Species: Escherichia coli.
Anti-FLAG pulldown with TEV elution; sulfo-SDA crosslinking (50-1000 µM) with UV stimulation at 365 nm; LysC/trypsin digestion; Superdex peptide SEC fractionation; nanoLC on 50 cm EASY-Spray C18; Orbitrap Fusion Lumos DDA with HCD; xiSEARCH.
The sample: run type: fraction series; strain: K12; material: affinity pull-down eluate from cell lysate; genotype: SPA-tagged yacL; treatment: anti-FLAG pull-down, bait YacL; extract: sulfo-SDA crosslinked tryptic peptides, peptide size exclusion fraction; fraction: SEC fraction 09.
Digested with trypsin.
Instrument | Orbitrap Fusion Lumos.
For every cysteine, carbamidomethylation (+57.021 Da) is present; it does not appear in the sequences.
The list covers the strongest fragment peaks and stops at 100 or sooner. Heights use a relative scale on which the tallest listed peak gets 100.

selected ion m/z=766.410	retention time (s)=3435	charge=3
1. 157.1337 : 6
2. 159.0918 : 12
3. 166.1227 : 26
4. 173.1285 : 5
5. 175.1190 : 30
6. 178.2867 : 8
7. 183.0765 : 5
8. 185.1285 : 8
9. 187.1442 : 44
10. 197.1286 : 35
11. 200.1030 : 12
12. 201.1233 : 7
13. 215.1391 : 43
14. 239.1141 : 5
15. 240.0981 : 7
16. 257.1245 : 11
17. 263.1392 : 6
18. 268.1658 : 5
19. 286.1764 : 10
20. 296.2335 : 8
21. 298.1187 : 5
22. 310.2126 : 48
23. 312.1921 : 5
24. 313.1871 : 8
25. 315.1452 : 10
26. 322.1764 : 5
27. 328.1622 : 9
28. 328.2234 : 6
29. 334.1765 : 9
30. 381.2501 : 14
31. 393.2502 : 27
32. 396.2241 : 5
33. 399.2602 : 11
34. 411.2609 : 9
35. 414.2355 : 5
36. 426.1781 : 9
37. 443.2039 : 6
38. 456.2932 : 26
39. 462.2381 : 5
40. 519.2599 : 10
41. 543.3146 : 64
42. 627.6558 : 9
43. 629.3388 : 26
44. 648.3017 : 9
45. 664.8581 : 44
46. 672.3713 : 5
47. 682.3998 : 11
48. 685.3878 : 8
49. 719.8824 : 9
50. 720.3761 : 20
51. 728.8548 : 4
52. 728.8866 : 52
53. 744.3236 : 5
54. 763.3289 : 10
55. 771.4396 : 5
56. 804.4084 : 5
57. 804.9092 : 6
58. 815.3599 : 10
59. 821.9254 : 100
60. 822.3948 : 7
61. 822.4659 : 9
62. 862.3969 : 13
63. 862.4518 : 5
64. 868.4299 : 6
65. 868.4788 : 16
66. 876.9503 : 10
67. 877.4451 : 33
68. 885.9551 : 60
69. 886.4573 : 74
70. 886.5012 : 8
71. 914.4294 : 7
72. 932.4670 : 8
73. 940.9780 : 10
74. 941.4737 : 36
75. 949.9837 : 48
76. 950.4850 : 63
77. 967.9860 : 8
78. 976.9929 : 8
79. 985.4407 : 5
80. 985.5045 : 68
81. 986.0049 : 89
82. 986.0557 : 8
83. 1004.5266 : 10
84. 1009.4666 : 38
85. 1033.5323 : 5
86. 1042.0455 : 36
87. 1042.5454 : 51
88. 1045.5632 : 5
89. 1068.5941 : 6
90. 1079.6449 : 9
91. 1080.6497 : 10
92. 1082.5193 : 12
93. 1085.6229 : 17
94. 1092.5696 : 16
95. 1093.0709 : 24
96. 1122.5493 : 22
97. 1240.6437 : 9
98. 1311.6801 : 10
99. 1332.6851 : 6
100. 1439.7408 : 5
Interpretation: ITLAQQWQAGDSIWSRPAIR (prob. 0.99)
Mods: none
Formula: C103H161N31O29
Monoisotopic mass: 2296.2076 Da
Share of listed intensity explained: 77%
Backbone bonds with an ion: 12 of 19
Protein: Maltoporin (lamB, Q8X5W7)
Location: 370-389
Protein's organism: Escherichia coli
Measured neutral mass: 2296.208 Da
Order taken from the database: G10-D11, S12-R16, P17-I19
Ions assigned:
  175.1190 y1
  456.2932 y4
  1085.6229 y9
  543.3146 y9++
  629.3388 y11++
  664.8581 y12++
  728.8866 y13++
  821.9254 y14++
  885.9551 y15++
  949.9837 y16++
  985.5045 y17++
  1042.0455 y18++
  1092.5696 y19++
  215.1391 b2
  328.2234 b3
  399.2602 b4
  682.3998 y6-NH3
  868.4788 y7-NH3
  1068.5941 y9-NH3
  1240.6437 y11-NH3
  1311.6801 y12-NH3
  1439.7408 y13-NH3
  719.8824 y13-H2O++
  720.3761 y13-NH3++
  876.9503 y15-H2O++
  877.4451 y15-NH3++
  940.9780 y16-H2O++
  941.4737 y16-NH3++
  976.9929 y17-NH3++
  1033.5323 y18-NH3++
  197.1286 b2-H2O
  310.2126 b3-H2O
  381.2501 b4-H2O
  187.1442 a2
  157.1337 internal-LA-CO
  173.1285 internal-SI-CO
  185.1285 internal-LA
  200.1030 internal-AQ
  201.1233 internal-SI
  257.1245 internal-QQ
  268.1658 internal-TLA-H2O
  286.1764 internal-TLA
  313.1871 internal-LAQ
  315.1452 internal-QW
  328.1622 internal-AQQ
  414.2355 internal-TLAQ
  443.2039 internal-QQW
  159.0918 W immonium
  886.4573 y15++ M+1
  950.4850 y16++ M+1
  986.0049 y17++ M+1
  1042.5454 y18++ M+1
  1093.0709 y19++ M+1